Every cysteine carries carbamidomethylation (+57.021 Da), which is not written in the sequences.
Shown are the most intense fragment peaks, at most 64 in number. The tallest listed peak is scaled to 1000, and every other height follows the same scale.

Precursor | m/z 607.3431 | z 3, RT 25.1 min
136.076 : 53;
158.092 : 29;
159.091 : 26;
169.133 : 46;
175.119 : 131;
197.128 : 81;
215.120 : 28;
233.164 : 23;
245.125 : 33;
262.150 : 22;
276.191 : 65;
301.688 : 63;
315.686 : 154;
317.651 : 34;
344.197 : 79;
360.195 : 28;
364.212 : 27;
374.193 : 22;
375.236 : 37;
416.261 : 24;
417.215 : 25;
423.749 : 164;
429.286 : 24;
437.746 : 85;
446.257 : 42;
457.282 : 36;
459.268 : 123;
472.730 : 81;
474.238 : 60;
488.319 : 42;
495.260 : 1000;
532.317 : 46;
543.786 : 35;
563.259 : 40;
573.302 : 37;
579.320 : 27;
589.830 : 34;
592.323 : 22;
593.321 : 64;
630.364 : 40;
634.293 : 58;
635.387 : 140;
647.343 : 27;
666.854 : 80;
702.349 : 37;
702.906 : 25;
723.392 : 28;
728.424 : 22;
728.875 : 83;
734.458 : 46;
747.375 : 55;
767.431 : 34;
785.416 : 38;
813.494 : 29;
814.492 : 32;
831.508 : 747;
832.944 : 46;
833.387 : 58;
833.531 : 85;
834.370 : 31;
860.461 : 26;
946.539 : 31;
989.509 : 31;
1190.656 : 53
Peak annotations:
175.12,y_1
262.15,y_2
375.24,y_3
488.32,y_4
635.39,y_5
734.46,y_6
831.51,y_7
416.26,y_7^2
946.54,y_8
1190.66,y_10
417.22,b_3
474.24,b_4
630.36,b_5
315.69,b_5^2
364.21,b_6^2
437.75,b_7^2
989.51,b_8
495.26,b_8^2
543.79,b_9^2
593.32,b_10^2
666.85,b_11^2
723.39,b_12^2
158.09,y_1-NH3
245.13,y_2-NH3
813.49,y_7-H2O
136.08,b_2-NH3^2
169.13,int. PV-CO
197.13,int. PV
344.20,int. PVF
457.28,int. PVFI
Putative IDs:
1. [+28.0313]-KMEGK[+28.0313]PFDPVFILSR, 90%
Molecular formula: C86H138N20O21S
Precursor mass error: +0.5 ppm
Matched intensity: 67%
Cleavages seen: 12 of 14
Organism: Mus musculus

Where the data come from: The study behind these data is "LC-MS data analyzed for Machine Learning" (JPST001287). The sample material stems from Mus musculus. Method study using machine learning to classify true peptide chromatographic peaks versus noise in LC-MS/MS data. Tryptic digests of a single mouse liver were analysed unlabelled for algorithm training and evaluation, and as a 1:1 mixture of light and heavy dimethyl-labelled peptides for a quantitative test. Sample details: strain: C57BL/6; material: liver; health: healthy adult male; extract: tryptic and Lys-C peptides; mix: light and heavy dimethyl-labelled liver digest 1:1. Protease: trypsin. Mass spectrometer used: Q Exactive.